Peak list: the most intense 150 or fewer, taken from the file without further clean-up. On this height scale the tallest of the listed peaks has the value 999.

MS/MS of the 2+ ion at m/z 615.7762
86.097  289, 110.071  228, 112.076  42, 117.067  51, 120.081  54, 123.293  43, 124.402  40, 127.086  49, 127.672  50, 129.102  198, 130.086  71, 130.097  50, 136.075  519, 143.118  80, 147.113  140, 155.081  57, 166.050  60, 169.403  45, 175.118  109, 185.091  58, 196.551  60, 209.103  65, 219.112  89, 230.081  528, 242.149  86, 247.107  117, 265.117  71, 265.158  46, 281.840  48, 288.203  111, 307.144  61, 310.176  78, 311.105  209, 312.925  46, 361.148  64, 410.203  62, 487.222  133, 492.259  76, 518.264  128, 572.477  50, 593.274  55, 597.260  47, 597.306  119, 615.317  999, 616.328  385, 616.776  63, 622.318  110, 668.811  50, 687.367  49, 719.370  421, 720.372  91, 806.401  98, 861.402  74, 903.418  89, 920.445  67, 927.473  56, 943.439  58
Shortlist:
  YM(+15.99)NSPPSQYK: confident
Modified residues: oxidation on M2
Error: -0.7 ppm
Explained intensity: 32%
Backbone bonds with an ion: 6 of 9
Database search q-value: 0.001
Species: Sparus aurata
Neutral mass: 1229.538 Da
Order taken from the database: Y1-M2, P6-Q8
Fragment ions: y1 = 147.113 | y2 = 310.176 | y5 = 622.318 | y6 = 719.370 | y7 = 806.401 | y8 = 920.445 | b2 = 311.105 | y1-H2O = 129.102 | y1-NH3 = 130.086 | y8-NH3 = 903.418 | b2-CH4SO = 247.107 | b3-CH4SO = 361.148 | int. PPSQ = 410.203 | imm. Y = 136.075 | y6 M+1 = 720.372

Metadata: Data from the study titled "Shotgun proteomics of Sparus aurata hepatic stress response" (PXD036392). The sample derives from Sparus aurata. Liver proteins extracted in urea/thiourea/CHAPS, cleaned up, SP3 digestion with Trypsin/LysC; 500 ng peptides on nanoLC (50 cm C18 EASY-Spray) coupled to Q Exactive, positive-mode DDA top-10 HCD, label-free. The peptides come from proteins digested with trypsin. The data come from Q Exactive.